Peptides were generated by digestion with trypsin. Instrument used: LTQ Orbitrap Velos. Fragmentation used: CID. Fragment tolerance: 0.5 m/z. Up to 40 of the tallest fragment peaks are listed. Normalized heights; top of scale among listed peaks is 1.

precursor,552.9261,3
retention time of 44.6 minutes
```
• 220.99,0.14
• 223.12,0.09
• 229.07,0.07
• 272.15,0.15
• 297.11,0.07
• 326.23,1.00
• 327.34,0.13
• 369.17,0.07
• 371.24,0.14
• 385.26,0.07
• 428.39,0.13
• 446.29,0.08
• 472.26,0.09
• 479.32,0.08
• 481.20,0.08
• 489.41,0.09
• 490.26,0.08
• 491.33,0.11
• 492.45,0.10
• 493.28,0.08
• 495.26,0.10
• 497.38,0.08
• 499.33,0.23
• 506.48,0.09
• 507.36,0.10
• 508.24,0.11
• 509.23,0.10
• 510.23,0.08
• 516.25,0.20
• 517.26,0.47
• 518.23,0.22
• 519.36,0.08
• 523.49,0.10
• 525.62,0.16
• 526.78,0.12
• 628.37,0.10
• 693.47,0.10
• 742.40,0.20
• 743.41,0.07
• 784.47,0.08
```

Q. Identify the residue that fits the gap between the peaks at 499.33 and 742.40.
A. The step is 243.07; tyrosine (Y) with phosphorylation has residue mass 243.03 and matches it.

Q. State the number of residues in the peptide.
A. Residues: 15.

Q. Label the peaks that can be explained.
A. {"272.15": "y2 +PR", "385.26": "y3 +L", "499.33": "y4 +N", "742.40": "y5 +Y[Phospho]", "428.39": "y6^2+ +L", "628.37": "b7", "693.47": "b13^2+", "506.48": "y8-H2O^2+", "784.47": "y14-H2O^2+ or b9-H2O", "743.41": "y5 iso1"}

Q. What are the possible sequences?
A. APSASVDSSLY[Phospho]NLPR
Posterior probability: 99%

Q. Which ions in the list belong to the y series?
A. y2, y3, y4, y5 and y6.

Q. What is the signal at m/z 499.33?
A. The peak at m/z 499.33 is y4: the last 4 residues (NLPR), charge 1+.

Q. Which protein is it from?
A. GRB2-associated-binding protein 1 (GAB1, Q13480), residues 249 to 263.

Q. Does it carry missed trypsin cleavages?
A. The peptide contains none.